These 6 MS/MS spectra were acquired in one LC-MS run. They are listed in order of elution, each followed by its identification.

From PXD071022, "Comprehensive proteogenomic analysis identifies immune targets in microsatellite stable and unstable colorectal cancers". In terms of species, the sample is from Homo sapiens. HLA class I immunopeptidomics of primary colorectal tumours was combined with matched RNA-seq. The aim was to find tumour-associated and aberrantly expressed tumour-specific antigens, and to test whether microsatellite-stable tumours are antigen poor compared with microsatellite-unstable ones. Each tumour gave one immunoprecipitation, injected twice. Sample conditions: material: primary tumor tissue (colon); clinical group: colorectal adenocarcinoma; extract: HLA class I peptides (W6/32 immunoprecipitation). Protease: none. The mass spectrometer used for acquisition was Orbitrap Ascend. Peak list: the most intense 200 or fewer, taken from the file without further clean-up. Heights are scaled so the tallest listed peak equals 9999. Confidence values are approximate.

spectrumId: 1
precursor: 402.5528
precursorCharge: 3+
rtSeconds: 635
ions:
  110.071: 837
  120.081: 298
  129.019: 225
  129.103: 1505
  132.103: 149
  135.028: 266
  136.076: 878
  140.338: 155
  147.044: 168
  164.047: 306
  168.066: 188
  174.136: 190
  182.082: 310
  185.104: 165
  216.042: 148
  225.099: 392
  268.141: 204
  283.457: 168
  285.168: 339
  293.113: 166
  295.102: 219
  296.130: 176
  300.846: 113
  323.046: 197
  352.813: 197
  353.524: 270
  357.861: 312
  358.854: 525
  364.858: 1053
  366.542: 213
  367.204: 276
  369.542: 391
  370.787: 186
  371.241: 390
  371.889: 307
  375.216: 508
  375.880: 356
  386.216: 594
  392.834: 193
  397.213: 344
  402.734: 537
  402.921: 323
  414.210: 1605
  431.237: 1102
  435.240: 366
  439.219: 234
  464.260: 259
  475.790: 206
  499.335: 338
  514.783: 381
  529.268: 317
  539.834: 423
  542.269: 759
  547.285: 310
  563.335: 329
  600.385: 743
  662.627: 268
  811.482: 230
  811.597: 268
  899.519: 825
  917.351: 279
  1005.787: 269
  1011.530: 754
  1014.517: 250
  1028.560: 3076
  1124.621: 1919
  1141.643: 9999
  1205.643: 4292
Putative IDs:
* RQEQTKRM[Oxidation]L, probability 90%
Monoisotopic mass: 1204.6346 Da; From protein: UBX domain-containing protein 1 (UBXN1, Q04323); Order not fixed by the main ion series: R1-Q2
Fragment assignments: y1 132.103, y3 435.240, y4 563.335, b2 285.168, b3 414.210, b4 542.269, b6++ 386.216, b7++ 464.260, y3-CH4SO 371.241, y4-CH4SO 499.335, y5-CH4SO 600.385, b2-NH3 268.141, b8-NH3++ 529.268, parent 1205.643

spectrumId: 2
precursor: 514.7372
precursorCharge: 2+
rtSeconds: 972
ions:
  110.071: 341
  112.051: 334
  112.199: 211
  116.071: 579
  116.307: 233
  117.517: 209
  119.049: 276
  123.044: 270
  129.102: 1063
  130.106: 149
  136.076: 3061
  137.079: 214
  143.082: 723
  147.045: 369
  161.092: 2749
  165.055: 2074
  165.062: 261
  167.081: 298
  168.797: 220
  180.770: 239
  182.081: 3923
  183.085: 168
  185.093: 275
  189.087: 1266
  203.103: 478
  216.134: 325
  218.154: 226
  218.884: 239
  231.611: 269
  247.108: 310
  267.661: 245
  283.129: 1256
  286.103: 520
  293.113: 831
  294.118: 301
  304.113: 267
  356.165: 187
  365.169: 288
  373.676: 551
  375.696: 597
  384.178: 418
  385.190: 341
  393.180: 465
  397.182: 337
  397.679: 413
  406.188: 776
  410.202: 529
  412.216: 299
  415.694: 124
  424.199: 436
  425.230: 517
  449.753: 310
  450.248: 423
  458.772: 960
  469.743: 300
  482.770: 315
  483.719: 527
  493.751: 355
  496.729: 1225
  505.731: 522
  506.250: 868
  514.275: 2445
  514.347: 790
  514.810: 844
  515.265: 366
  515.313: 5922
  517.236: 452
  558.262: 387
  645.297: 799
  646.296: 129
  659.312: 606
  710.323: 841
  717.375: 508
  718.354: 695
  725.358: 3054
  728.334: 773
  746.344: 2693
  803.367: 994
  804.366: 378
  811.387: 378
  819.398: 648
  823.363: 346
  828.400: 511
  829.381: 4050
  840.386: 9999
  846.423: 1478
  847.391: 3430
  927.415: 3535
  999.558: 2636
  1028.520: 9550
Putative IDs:
* TSDGRQTTY, probability 99%
Monoisotopic mass: 1027.4571 Da; From protein: Cation-independent mannose-6-phosphate receptor (IGF2R, P11717); Order not fixed by the main ion series: G4-R5
Fragment assignments: y1 182.081, y2 283.129, y3 384.178, y6 725.358, y7 840.386, y8 927.415, b2 189.087, b3 304.113, b5 517.236, b6 645.297, b7 746.344, b7++ 373.676, b8 847.391, b8++ 424.199, y7-NH3 823.363, b3-H2O 286.103, b7-H2O 728.334, b8-H2O 829.381, a2 161.092, a8 819.398, parent-H2O++ 505.731, int TT-H2O 185.093, int TT 203.103, imm(Y) 136.076, imm(Y) isotope 137.079, y1 isotope 183.085, b6 isotope 646.296

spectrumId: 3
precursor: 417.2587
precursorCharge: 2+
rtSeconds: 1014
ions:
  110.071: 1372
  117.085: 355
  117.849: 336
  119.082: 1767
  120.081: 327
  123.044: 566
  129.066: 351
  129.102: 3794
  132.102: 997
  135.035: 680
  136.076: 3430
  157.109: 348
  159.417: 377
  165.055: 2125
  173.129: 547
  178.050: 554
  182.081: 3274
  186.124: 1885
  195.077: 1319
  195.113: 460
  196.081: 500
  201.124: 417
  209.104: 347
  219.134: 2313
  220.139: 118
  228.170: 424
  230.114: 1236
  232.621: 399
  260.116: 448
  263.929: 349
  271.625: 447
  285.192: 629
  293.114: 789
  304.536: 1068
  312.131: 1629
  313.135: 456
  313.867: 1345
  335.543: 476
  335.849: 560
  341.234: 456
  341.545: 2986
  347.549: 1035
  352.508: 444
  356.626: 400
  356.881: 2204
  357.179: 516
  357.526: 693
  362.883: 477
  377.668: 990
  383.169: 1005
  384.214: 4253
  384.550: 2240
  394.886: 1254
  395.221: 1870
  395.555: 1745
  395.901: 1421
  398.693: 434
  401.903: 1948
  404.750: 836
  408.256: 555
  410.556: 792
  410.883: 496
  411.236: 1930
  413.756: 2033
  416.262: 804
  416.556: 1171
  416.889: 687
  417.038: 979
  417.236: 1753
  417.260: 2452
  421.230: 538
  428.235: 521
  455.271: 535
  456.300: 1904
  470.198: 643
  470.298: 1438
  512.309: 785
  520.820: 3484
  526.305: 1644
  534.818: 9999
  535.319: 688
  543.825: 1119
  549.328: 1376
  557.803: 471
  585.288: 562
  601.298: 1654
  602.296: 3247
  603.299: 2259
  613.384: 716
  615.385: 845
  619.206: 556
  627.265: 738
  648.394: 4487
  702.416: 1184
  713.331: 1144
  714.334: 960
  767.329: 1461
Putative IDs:
* GKVKTTSL, probability 90%
Monoisotopic mass: 832.5018 Da; From protein: LINE-1 type transposase domain-containing protein 1 (L1TD1, Q5T7N2); Order not fixed by the main ion series: G1-K2
Fragment assignments: y1 132.102, y2 219.134, y4 421.230, y5 549.328, y6 648.394, b2 186.124, b3 285.192, b6 615.385, b7 702.416, y2-H2O 201.124, parent-H2O++ 408.256, parent++ 417.260, y2 isotope 220.139

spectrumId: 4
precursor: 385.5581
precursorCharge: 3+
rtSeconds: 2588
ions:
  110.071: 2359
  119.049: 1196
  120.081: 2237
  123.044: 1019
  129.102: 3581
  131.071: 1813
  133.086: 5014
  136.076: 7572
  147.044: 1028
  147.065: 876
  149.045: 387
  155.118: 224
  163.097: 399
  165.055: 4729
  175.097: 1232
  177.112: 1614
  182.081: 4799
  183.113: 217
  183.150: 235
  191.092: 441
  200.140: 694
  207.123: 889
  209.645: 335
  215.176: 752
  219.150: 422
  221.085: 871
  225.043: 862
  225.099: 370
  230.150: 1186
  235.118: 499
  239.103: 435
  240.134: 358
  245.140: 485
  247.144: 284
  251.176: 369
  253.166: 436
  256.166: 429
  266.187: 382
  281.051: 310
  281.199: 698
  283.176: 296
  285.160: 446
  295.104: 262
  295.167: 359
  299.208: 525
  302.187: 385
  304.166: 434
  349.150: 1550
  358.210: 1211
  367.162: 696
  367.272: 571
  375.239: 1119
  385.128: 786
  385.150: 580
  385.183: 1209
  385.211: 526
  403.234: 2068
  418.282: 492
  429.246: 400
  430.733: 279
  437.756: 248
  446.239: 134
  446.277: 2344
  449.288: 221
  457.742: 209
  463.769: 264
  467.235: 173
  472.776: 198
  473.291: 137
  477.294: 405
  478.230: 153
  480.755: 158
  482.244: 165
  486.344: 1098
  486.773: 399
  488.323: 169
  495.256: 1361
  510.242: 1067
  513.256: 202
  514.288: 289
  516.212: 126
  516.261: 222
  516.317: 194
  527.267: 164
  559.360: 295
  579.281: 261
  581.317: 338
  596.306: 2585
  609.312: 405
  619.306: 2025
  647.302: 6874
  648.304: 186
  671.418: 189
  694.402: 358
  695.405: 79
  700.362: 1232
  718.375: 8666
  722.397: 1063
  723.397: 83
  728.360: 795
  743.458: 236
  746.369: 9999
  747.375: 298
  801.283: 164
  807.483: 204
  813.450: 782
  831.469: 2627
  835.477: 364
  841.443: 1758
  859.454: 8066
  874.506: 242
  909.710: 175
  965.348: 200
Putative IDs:
* AKVFITKQGY, probability 99%
Monoisotopic mass: 1153.6495 Da; From protein: Non-homologous end-joining factor 1 (NHEJ1, Q9H9Q4); Order not fixed by the main ion series: A1-K2
Fragment assignments: y1 182.081, y2 239.103, y3 367.162, y4 495.256, y5 596.306, b2 200.140, b3 299.208, b4 446.277, b5 559.360, y3-H2O 349.150, y4-NH3 478.230, y5-NH3 579.281, b2-NH3 183.113, b3-H2O 281.199, b4-NH3 429.246, a4 418.282, int TKQ 358.210, int KVF 375.239, int KVFI 488.323, imm(F) 120.081, imm(Y) 136.076
Probably mixed in: HSERHVLLY [z=3] - b2 225.099, y2 295.167, b4 510.242, b5 647.302, b6 746.369, b7 859.454

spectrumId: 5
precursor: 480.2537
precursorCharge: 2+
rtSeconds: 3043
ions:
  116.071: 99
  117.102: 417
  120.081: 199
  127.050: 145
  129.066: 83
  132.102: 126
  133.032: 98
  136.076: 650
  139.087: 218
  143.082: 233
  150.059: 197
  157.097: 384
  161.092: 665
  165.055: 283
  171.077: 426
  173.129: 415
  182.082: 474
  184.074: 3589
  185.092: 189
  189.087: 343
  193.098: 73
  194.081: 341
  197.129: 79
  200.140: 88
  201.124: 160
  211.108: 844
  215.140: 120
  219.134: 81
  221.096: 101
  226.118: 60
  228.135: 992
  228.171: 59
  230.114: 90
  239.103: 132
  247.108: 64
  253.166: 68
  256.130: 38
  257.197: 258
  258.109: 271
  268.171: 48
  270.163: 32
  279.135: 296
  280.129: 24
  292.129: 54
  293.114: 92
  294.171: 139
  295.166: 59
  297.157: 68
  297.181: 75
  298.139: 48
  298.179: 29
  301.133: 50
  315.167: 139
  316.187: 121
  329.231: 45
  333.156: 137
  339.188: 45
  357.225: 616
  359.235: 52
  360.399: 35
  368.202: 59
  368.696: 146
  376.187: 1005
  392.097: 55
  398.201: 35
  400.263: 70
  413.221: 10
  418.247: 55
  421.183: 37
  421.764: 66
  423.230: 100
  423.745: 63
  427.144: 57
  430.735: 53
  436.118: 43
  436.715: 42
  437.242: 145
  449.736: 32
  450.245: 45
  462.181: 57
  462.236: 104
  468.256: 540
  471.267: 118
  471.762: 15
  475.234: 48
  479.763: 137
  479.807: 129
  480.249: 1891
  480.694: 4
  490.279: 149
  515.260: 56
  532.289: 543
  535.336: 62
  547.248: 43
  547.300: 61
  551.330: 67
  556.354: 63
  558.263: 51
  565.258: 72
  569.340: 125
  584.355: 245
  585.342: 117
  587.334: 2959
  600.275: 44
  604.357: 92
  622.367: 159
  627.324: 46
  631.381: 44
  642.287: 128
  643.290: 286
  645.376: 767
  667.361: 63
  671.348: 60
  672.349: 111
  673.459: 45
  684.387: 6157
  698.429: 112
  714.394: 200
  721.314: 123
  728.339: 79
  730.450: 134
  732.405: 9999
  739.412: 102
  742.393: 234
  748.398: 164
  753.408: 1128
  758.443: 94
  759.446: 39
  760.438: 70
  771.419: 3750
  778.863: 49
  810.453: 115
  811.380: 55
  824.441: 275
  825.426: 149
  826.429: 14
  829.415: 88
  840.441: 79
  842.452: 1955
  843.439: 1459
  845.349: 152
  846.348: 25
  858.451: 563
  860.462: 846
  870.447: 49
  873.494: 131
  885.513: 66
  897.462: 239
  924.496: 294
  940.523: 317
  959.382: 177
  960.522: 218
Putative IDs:
* TSSPPRLAM, probability 99%
Monoisotopic mass: 958.4906 Da; From protein: Transcriptional regulator ATRX (ATRX, P46100); Order not fixed by the main ion series: R6-L7
Fragment assignments: y1 150.059, y2 221.096, y4 490.279, y5 587.334, y5++ 294.171, y6 684.387, y7 771.419, y8 858.451, b2 189.087, b7 739.412, b8 810.453, y6-NH3 667.361, y7-H2O 753.408, y8-H2O 840.441, b2-H2O 171.077, b3-H2O 258.109, a2 161.092, int PPRLA 535.336
Probably mixed in: VQSIRPPY [z=2] - y1 182.082, b2 228.135, y2 279.135, b3 315.167, y3 376.187, y4 532.289, b5 584.355, y5 645.376, y6 732.405, y7 860.462

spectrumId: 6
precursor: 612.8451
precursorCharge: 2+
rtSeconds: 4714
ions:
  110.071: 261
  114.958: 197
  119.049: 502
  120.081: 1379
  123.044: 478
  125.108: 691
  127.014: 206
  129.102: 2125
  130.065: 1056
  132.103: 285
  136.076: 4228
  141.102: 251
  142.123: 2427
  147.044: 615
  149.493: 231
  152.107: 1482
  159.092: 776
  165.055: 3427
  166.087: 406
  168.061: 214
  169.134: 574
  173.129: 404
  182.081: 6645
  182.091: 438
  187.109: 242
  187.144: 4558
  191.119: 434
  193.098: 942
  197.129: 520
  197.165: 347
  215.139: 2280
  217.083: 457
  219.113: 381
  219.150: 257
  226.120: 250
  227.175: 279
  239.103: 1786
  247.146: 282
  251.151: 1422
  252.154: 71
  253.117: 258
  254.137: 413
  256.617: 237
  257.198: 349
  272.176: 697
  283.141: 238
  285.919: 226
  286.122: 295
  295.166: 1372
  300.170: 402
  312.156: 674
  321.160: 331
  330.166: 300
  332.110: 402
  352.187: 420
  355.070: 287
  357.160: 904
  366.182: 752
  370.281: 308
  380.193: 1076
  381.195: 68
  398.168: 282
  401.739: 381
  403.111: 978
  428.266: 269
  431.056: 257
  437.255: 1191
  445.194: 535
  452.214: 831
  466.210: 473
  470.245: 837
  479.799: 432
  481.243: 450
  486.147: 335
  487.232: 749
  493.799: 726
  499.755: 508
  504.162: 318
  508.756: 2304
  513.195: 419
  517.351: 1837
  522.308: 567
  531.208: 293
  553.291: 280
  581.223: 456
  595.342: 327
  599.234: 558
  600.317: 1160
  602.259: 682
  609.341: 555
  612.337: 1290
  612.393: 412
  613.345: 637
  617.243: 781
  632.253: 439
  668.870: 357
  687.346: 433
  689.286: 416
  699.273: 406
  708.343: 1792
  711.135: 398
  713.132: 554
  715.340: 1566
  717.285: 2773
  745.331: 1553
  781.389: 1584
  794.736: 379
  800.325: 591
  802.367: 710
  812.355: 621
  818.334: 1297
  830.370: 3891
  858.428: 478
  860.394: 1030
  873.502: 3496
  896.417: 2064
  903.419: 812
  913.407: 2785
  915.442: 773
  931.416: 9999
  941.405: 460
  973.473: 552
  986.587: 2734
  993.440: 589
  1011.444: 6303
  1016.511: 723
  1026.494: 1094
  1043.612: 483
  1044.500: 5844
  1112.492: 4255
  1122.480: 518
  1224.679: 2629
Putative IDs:
* KKFLPGMAIGY, probability 99%
Monoisotopic mass: 1223.6737 Da; From protein: Spermidine synthase (SRM, P19623); Order not fixed by the main ion series: F3-L4, P5-M7
Fragment assignments: y1 182.081, y2 239.103, y3 352.187, y7 708.343, b2 257.198, b4 517.351, b7++ 401.739, b8 873.502, b8++ 437.255, b9 986.587, b9++ 493.799, b10 1043.612, b10++ 522.308, parent 1224.679, int PGM 286.122, int PGMA 357.160, int PGMAI 470.245, imm(F) 120.081, imm(Y) 136.076